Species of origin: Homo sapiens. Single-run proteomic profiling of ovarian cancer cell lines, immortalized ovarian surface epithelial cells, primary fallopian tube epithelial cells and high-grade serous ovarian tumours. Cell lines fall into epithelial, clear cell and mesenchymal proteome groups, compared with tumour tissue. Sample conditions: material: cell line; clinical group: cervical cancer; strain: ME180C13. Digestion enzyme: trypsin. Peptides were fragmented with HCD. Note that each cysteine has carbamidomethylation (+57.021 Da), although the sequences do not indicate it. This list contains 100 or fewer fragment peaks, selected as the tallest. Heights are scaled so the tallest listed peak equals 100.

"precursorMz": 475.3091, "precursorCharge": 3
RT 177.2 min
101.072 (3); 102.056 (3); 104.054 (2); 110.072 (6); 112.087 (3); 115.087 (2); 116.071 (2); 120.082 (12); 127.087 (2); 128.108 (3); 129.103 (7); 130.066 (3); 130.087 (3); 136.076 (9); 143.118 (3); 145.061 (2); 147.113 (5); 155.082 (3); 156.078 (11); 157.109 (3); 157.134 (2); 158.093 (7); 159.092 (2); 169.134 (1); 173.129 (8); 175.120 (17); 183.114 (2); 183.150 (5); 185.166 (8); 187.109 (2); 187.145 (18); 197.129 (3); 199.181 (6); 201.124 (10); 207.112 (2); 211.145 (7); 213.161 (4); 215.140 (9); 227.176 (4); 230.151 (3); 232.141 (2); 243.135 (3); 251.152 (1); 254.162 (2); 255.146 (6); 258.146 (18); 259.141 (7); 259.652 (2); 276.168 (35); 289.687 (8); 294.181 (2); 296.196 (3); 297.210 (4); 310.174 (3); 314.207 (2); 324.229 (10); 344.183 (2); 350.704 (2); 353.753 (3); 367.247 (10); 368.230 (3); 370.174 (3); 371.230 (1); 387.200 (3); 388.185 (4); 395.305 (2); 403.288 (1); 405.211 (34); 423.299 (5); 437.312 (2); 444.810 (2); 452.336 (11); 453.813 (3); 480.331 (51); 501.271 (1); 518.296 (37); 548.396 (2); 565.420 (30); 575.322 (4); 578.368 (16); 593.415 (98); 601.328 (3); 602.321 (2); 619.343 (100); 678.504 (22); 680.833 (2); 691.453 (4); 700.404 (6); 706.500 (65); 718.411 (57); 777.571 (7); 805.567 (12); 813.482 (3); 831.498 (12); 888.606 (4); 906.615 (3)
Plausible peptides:
1) RPILIIVTLETR: 99%
Modifications: none
Elemental formula: C65H118N18O17
Mass error: +9.3 ppm
Intensity explained: 82%
Cleavages seen: 10 of 11
Source protein: Tumor protein 63 (TP63, Q9H3D4)
Location: 319-330
Stretches of unproven order: R1-P2
Marked peaks:
175.12,y1 +R
276.17,y2 +T
405.21,y3 +E
518.30,y4 +L
259.65,y4²⁺
619.34,y5 +T
310.17,y5²⁺
718.41,y6 +V
831.50,y7 +I
254.16,b2 +RP
367.25,b3 +I
480.33,b4 +L
593.42,b5 +I
297.21,b5²⁺
706.50,b6 +I
353.75,b6²⁺
805.57,b7 +V
403.29,b7²⁺
906.62,b8 +T
453.81,b8²⁺
157.11,y1-H2O
158.09,y1-NH3
259.14,y2-NH3
387.20,y3-H2O
388.19,y3-NH3
501.27,y4-NH3
601.33,y5-H2O
602.32,y5-NH3
700.40,y6-H2O
350.70,y6-H2O²⁺
813.48,y7-H2O
888.61,b8-H2O
444.81,b8-H2O²⁺
452.34,a4
565.42,a5
678.50,a6
777.57,a7
173.13,int(VT-CO)
183.11,int(VT-H2O)
183.15,int(PI-CO)
185.17,int(IV-CO)
187.15,int(TL-CO)
197.13,int(TL-H2O)
199.18,int(IL-CO)
201.12,int(VT)
211.15,int(PI)
213.16,int(IV)
215.14,int(TL)
227.18,int(IL)
243.14,int(LE)
296.20,int(IVT-H2O)
314.21,int(IVT)
324.23,int(PIL)
344.18,int(TLE)
437.31,int(PILI)
102.06,imm E
112.09,imm R-NH3